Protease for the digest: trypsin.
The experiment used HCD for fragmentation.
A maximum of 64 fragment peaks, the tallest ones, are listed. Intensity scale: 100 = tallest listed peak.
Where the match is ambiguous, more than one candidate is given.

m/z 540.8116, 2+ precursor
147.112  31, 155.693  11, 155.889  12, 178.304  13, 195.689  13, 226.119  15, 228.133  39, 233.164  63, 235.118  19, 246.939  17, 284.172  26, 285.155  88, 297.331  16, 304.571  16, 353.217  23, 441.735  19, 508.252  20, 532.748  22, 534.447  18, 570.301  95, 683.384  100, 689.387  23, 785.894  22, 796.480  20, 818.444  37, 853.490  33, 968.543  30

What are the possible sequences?
LNGLIANTHK - 0.99

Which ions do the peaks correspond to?
y(1): 147.112
y(2): 284.172
y(5): 570.301
y(6): 683.384
y(7): 796.480
y(8): 853.490
b(2): 228.133
b(3): 285.155